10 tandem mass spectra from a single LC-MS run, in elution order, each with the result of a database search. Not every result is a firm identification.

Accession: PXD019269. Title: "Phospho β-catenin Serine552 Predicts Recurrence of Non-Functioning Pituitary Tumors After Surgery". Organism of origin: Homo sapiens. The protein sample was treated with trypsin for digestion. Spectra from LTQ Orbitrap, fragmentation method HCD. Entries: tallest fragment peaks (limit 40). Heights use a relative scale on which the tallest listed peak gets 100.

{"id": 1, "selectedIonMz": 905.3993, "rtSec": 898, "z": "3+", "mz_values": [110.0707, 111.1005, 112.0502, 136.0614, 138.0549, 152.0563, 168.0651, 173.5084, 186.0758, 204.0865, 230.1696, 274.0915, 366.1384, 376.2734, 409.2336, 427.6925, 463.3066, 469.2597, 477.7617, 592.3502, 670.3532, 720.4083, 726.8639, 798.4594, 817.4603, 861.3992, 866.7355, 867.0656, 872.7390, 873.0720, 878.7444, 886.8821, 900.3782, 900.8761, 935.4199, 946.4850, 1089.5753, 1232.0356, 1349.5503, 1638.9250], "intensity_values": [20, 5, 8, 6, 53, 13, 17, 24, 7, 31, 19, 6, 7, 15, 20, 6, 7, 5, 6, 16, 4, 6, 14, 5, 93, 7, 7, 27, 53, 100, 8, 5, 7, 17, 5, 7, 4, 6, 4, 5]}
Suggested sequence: (tmt)-S(ph)SQESGEETGSQEN(deam)HPQESK(tmt) 60%; alternatively (tmt)-S(ph)SQESGEETGSQ(deam)ENHPQESK(tmt) 10%; alternatively (tmt)-S(ph)SQ(deam)ESGEETGSQENHPQESK(tmt) 10%; alternatively something unlisted 20%
Annotation (best match): 110.0707 -> Imm-H, 230.1696 -> tag ion, 376.2734 -> y1, 409.2336 -> y5^2, 463.3066 -> y2, 477.7617 -> y6^2, 592.3502 -> y3, 720.4083 -> y4, 817.4603 -> y5, 872.7390 -> parent-H3PO4^3, 873.0720 -> parent-H3PO4^3 iso1, 900.3782 -> b15-H3PO4^2, 935.4199 -> y15-NH3^2

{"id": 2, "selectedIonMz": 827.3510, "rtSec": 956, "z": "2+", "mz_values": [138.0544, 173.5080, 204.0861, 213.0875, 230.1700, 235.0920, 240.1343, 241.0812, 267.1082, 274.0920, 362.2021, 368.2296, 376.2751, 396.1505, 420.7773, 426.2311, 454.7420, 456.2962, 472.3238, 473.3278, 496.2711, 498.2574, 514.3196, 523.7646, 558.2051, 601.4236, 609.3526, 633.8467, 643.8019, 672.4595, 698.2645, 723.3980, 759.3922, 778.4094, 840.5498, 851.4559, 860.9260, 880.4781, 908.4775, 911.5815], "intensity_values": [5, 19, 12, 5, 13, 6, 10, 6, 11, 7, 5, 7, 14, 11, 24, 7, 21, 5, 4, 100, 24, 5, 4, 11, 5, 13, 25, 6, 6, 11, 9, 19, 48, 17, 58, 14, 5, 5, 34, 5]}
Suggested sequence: (tmt)-EHLNQGSS(ph)QETD 85%; alternatively (tmt)-EHLNQGSSQET(ph)D 5%; alternatively (tmt)-EHLNQGS(ph)SQETD 5%
Elemental formula: C60[13C]4H102N18[15N]O30P
Bonds covered: 7 of 11
Stretches of unproven order: E1-H2, S8-E10, T11-D12
Annotation (best match): 230.1700 -> tag ion, 235.0920 -> y2, 454.7420 -> b6^2, 496.2711 -> b2, 498.2574 -> b7^2, 609.3526 -> b3, 723.3980 -> b4, 851.4559 -> b5, 880.4781 -> a6, 908.4775 -> b6

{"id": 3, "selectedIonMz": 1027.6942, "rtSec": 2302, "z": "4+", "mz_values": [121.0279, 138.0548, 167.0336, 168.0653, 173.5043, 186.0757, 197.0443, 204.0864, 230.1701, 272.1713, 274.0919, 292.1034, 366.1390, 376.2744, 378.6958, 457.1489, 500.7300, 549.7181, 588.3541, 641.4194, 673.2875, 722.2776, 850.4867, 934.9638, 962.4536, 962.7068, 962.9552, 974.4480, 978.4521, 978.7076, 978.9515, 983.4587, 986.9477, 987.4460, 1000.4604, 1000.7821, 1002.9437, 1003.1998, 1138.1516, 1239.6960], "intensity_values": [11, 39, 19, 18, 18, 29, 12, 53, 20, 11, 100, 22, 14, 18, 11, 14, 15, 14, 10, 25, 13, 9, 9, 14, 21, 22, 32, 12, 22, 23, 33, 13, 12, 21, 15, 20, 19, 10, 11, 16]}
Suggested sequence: (tmt)-GRES(ph)DEDTEDAS(ph)ETDLAK(tmt)HDEEDYVEM(ox)K(tmt) picked at isotope +1 25%; alternatively (tmt)-GRES(ph)DEDTEDASET(ph)DLAK(tmt)HDEEDYVEM(ox)K(tmt) picked at isotope +1 20%; alternatively (tmt)-GRES(ph)DEDTEDASETDLAK(tmt)HDEEDY(ph)VEM(ox)K(tmt) picked at isotope +1 15%; alternatively something unlisted 40%
Annotation (best match): 230.1701 -> tag ion, 376.2744 -> y1, 378.6958 -> b5-H3PO4^2, 500.7300 -> b7-H3PO4^2, 549.7181 -> b7^2, 588.3541 -> y3-CH4SO, 673.2875 -> b10-H3PO4^2, 722.2776 -> b10^2, 850.4867 -> y5-CH4SO, 1000.4604 -> b7-H3PO4, 1002.9437 -> parent-H3PO4^4, 1003.1998 -> parent-H3PO4^4 iso1

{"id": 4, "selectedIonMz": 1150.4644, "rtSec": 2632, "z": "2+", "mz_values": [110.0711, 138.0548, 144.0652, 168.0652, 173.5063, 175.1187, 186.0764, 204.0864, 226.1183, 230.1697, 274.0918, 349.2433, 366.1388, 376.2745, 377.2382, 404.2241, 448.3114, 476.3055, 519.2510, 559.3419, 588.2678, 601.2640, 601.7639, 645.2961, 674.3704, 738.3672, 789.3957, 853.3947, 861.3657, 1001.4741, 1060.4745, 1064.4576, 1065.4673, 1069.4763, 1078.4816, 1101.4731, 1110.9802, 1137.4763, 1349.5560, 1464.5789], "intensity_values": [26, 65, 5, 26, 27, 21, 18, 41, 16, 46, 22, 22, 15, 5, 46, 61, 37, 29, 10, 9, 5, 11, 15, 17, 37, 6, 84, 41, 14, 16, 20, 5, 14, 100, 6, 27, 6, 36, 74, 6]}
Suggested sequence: (tmt)-FVM(ox)DDPDFESEGS(ph)DTQR 95%
Elemental formula: C90[13C]4H140N22[15N]O40PS
Bonds covered: 8 of 16
Stretches of unproven order: M3-D4, P6-D7, F8-S13, T15-Q16
Annotation: 175.1187 -> y1, 230.1697 -> tag ion, 349.2433 -> a1, 377.2382 -> b1, 404.2241 -> y3, 448.3114 -> a2, 476.3055 -> b2, 519.2510 -> y4, 559.3419 -> b3-CH4SO, 588.2678 -> y5-H3PO4, 645.2961 -> y6-H3PO4, 674.3704 -> b4-CH4SO, 738.3672 -> b4, 789.3957 -> b5-CH4SO, 853.3947 -> b5, 861.3657 -> y8-H3PO4, 1001.4741 -> b7-CH4SO, 1065.4673 -> b7, 1101.4731 -> parent-H3PO4^2, 1137.4763 -> y10-H3PO4, 1349.5560 -> y12-H3PO4, 1464.5789 -> y13-H3PO4

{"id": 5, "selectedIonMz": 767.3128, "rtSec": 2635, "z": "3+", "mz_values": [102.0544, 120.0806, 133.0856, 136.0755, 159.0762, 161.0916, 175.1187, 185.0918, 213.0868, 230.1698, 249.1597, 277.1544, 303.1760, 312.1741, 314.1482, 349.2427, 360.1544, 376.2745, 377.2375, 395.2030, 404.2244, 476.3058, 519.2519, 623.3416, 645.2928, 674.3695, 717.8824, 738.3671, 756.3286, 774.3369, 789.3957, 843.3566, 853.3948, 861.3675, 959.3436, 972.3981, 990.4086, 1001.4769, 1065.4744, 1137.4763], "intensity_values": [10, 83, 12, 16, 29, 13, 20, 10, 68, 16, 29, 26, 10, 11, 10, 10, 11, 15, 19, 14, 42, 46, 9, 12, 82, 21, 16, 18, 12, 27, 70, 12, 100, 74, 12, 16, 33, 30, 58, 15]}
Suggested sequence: (tmt)-FVM(ox)DDPDFESEGS(ph)DTQR 99%
Elemental formula: C90[13C]4H140N22[15N]O40PS
Bonds covered: 11 of 16
Stretches of unproven order: P6-D7, F8-E9, S10-S13
Annotation: 102.0544 -> Imm-E, 120.0806 -> Imm-F, 175.1187 -> y1, 185.0918 -> internal DP-CO, 213.0868 -> internal DP, 230.1698 -> tag ion, 303.1760 -> y2, 349.2427 -> a1, 360.1544 -> internal PDF, 377.2375 -> b1, 404.2244 -> y3, 476.3058 -> b2, 519.2519 -> y4, 623.3416 -> b3, 645.2928 -> y6-H3PO4, 674.3695 -> b4-CH4SO, 738.3671 -> b4, 774.3369 -> y7-H3PO4, 789.3957 -> b5-CH4SO, 853.3948 -> b5, 861.3675 -> y8-H3PO4, 959.3436 -> y8, 990.4086 -> y9-H3PO4, 1001.4769 -> b7-CH4SO, 1065.4744 -> b7, 1137.4763 -> y10-H3PO4

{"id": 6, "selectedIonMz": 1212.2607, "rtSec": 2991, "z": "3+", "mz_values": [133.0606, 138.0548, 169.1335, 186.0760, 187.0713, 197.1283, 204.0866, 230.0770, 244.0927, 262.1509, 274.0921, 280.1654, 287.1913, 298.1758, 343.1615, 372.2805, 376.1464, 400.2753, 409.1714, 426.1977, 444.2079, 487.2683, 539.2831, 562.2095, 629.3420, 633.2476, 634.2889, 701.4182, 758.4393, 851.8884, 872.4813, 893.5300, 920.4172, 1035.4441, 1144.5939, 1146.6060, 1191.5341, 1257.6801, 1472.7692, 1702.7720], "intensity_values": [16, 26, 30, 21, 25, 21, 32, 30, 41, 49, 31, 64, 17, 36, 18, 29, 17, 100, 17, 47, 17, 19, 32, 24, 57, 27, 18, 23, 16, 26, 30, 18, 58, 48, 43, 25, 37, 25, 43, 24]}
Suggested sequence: (tmt)-GIPGFGNTGNISGAPVTYPSAGAQGVN(deam)NTASGNNSR 85%; alternatively something unlisted 15%
Elemental formula: C150[13C]4H241N46[15N]O55
Bonds covered: 14 of 35
Stretches of unproven order: P3-F5, T8-N10, S12-A14, P15-Y18, P19-Q24, G25-V26, N28-A30, S31-N34, S35-R36
Annotation: 169.1335 -> internal PV-CO, 197.1283 -> internal PV, 230.0770 -> internal N(deam)N, 262.1509 -> y2, 280.1654 -> internal PVT-H2O, 287.1913 -> b1, 298.1758 -> internal PVT, 372.2805 -> a2, 400.2753 -> b2, 634.2889 -> y6, 701.4182 -> b5, 758.4393 -> b6, 851.8884 -> y18^2, 872.4813 -> b7, 920.4172 -> y9, 1035.4441 -> y10, 1144.5939 -> b10, 1191.5341 -> y12, 1257.6801 -> b11, 1472.7692 -> b14, 1702.7720 -> y18

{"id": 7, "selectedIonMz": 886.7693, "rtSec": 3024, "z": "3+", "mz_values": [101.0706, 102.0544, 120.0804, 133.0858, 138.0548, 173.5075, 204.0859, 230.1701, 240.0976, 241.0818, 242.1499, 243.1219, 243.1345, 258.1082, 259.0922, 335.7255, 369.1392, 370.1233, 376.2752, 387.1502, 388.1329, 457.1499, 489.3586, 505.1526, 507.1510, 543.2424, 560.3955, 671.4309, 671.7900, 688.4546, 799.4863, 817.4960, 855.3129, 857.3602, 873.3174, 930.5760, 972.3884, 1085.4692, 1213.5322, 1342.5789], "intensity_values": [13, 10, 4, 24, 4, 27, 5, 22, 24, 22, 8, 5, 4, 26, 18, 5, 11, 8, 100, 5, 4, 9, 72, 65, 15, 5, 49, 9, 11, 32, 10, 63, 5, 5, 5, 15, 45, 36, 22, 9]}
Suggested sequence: VPGQGSSEDDLQEEEQIEQAIK(tmt) 99%
Elemental formula: C108[13C]4H181N28[15N]O45
Bonds covered: 11 of 21
Stretches of unproven order: V1-D9, E14-Q16
Annotation: 101.0706 -> Imm-Q, 102.0544 -> Imm-E, 230.1701 -> tag ion, 240.0976 -> internal QE-H2O, 241.0818 -> internal EE-H2O, 242.1499 -> internal LQ, 243.1345 -> internal IE, 258.1082 -> internal QE, 259.0922 -> internal EE, 369.1392 -> internal QEE-H2O, 370.1233 -> internal EEE-H2O, 376.2752 -> y1, 387.1502 -> internal QEE, 388.1329 -> internal EEE, 489.3586 -> y2, 560.3955 -> y3, 671.4309 -> y4-NH3, 688.4546 -> y4, 799.4863 -> y5-H2O, 817.4960 -> y5, 857.3602 -> b9, 930.5760 -> y6, 972.3884 -> b10, 1085.4692 -> b11, 1213.5322 -> b12, 1342.5789 -> b13

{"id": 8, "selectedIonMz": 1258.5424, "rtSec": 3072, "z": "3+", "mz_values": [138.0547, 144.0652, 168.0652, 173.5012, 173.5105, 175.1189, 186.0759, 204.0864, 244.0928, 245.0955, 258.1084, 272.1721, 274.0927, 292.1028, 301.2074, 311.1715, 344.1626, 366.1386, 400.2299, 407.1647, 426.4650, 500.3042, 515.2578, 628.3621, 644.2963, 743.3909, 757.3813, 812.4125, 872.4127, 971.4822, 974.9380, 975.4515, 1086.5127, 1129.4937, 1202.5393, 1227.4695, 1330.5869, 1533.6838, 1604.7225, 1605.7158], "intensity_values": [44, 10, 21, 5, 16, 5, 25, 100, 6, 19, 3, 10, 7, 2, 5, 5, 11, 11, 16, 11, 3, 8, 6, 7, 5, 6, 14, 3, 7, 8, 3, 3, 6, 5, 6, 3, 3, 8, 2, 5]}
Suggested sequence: (tmt)-AAQQDS(ph)DSDGEALGGNPM(ox)VAGFQDDVDLEDQPR picked at isotope +1 65%; alternatively (tmt)-AAQQDSDS(ph)DGEALGGNPM(ox)VAGFQDDVDLEDQPR picked at isotope +1 20%; alternatively (tmt)-AAQQDS(ph)DSDGEALGGNP(ox)MVAGFQDDVDLEDQPR picked at isotope +1 10%
Annotation (best match): 175.1189 -> y1, 258.1084 -> internal GEA, 272.1721 -> y2, 301.2074 -> b1, 344.1626 -> internal PM(ox)V, 400.2299 -> y3, 500.3042 -> b3, 515.2578 -> y4, 628.3621 -> b4, 644.2963 -> y5, 743.3909 -> b5, 757.3813 -> y6, 812.4125 -> b6-H3PO4, 872.4127 -> y7, 971.4822 -> y8, 1086.5127 -> y9, 1129.4937 -> b9-H3PO4, 1227.4695 -> b9, 1533.6838 -> y13, 1604.7225 -> y14, 1605.7158 -> y14 iso1

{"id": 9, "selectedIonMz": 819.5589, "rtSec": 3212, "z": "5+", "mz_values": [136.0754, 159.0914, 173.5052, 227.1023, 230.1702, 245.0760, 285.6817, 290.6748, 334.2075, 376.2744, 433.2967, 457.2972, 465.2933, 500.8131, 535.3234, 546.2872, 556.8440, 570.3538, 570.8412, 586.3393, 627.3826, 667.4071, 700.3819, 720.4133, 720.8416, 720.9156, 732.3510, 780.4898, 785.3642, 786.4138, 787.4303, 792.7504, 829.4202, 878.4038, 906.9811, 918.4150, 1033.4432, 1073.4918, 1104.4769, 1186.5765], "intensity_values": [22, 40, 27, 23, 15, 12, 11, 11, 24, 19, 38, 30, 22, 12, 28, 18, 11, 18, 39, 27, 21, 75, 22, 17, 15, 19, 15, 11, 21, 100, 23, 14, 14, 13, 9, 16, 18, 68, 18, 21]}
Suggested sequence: (tmt)-GAVENEEDLPELS(ph)DSGDEAAWEDEDDADLPHGK(tmt) picked at isotope +1 45%; alternatively (tmt)-GAVENEEDLPELSDS(ph)GDEAAWEDEDDADLPHGK(tmt) picked at isotope +1 45%
Annotation (best match): 159.0914 -> Imm-W, 227.1023 -> internal PE, 230.1702 -> tag ion, 245.0760 -> internal ED, 285.6817 -> y3^2, 334.2075 -> y4^2, 376.2744 -> y1, 433.2967 -> y2, 457.2972 -> b3, 570.3538 -> y3, 586.3393 -> b4, 667.4071 -> y4, 700.3819 -> b5, 720.8416 -> y11^2, 780.4898 -> y5, 785.3642 -> y12^2, 829.4202 -> b6, 878.4038 -> y13^2, 1073.4918 -> b8, 1186.5765 -> b9

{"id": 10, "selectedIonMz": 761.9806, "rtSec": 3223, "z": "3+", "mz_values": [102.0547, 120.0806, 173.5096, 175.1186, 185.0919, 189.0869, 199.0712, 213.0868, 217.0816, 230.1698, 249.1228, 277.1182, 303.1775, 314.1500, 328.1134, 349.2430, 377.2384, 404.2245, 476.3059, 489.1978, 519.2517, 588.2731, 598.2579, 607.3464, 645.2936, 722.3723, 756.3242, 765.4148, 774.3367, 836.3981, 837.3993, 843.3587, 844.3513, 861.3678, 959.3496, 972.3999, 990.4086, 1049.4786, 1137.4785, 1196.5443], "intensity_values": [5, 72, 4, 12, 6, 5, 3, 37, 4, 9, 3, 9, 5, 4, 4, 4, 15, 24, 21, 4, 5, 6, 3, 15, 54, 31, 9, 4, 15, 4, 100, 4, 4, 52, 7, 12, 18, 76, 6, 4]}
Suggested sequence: (tmt)-FVMDDPDFESEGS(ph)DTQR 99%
Elemental formula: C90[13C]4H140N22[15N]O39PS
Bonds covered: 12 of 16
Stretches of unproven order: P6-D7, S10-S13
Annotation: 102.0547 -> Imm-E, 120.0806 -> Imm-F, 175.1186 -> y1, 185.0919 -> internal DP-CO, 189.0869 -> internal ES-CO, 199.0712 -> internal ES-H2O, 213.0868 -> internal DP, 217.0816 -> internal ES, 230.1698 -> tag ion, 249.1228 -> internal FE-CO, 277.1182 -> internal FE, 303.1775 -> y2, 328.1134 -> internal DDP, 349.2430 -> a1, 377.2384 -> b1, 404.2245 -> y3, 476.3059 -> b2, 489.1978 -> internal PDFE, 519.2517 -> y4, 588.2731 -> y5-H3PO4, 607.3464 -> b3, 645.2936 -> y6-H3PO4, 722.3723 -> b4, 774.3367 -> y7-H3PO4, 837.3993 -> b5, 861.3678 -> y8-H3PO4, 959.3496 -> y8, 990.4086 -> y9-H3PO4, 1049.4786 -> b7, 1137.4785 -> y10-H3PO4, 1196.5443 -> b8